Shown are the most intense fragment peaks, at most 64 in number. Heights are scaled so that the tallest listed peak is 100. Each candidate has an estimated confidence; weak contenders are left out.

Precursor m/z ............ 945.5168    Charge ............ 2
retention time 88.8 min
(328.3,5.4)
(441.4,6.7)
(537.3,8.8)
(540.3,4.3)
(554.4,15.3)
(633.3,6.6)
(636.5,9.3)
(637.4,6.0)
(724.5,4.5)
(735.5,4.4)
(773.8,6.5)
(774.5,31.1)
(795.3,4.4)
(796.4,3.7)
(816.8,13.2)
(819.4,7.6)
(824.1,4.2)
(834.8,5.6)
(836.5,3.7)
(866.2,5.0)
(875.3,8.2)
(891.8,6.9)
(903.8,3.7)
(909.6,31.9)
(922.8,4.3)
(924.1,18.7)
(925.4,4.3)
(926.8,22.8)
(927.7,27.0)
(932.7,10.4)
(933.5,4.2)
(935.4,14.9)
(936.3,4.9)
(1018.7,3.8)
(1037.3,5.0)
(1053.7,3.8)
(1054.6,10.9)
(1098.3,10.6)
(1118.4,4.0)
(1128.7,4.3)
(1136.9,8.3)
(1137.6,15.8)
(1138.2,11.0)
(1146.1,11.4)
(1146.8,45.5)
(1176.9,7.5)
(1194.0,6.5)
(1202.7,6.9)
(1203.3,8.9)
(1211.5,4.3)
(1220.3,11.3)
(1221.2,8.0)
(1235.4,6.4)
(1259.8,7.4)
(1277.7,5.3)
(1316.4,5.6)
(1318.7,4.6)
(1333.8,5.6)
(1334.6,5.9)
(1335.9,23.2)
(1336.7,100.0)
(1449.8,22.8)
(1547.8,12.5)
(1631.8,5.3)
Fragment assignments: {"b4": 441.4, "b5-17": 537.3, "b5": 554.4, "b6-18": 633.3, "a7": 724.5, "b7-17": 735.5, "y14(2+)": 774.5, "b8-17": 836.5, "b9-17": 935.4, "b9-17+i": 936.3, "y12-18": 1318.7, "y12": 1336.7, "y13": 1449.8}
Proposed peptides:
1. INNVIPTTVLSVDEQNK(+6.02) (confidence 0.70)
2. another sequence or form (confidence 0.30)

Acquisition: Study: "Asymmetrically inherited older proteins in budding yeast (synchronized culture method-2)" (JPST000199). The sample under study is from Saccharomyces cerevisiae. Sample details: run type: fraction series; material: daughter cells; time: one synchronized cell cycle from virgin G1 cells; fraction: 4. Proteins were subjected to digestion with trypsin. Run on LTQ Orbitrap. MS2 resolution: low (0.5 m/z tolerance).